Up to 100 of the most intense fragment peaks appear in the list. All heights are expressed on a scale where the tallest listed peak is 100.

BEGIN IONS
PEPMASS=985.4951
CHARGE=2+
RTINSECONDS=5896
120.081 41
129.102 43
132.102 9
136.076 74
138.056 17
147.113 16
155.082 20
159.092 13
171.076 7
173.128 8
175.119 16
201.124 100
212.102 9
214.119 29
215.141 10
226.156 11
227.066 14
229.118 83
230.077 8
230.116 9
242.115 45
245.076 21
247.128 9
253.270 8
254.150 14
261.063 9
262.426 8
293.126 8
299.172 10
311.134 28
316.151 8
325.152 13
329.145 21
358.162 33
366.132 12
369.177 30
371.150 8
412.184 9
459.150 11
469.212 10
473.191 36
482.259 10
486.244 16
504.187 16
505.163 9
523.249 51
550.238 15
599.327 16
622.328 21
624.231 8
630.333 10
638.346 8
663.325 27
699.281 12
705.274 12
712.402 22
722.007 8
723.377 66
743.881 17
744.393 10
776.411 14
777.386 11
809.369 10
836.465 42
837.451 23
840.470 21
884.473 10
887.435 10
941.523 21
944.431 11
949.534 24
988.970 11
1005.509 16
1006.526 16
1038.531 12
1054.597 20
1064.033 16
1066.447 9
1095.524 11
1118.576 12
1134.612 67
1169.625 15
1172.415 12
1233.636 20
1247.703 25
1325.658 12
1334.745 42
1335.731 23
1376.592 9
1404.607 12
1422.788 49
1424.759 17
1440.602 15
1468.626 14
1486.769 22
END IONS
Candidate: DLEDYSLGQILTVDNFK
Certainty: 0.99
PTMs: none; Error: +3.9 ppm; Share of listed intensity explained: 43%; Bonds covered: 12 of 16; Precursor neutral mass: 1968.976 Da; Residues whose order the peaks leave open: D1-L2, G8-Q9, D14-F16
Fragment ions: a2 201.124, b2 229.118, Y immonium 136.076, y10 1134.612, y6 723.377, y4 523.249, y1-H2O 129.102, y7 836.465, y12 1334.745, F immonium 120.081, b4 473.191, b3 358.162, y11 1247.703, y8 949.534, y5 622.328, int(VDN) 329.145, y1 147.113, int(DYS) 366.132, b6-H2O 705.274, int(LGQ) 299.172, int(TVD) 316.151

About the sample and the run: Experimental condition: organism: Undaria pinnatifida; medium: Provasoli enriched seawater; extract: acid-extracted histones, in-gel trypsin digest; method: Orbitrap Astral, data-dependent acquisition. Proteins were subjected to digestion with trypsin. Fragmentation mode: HCD.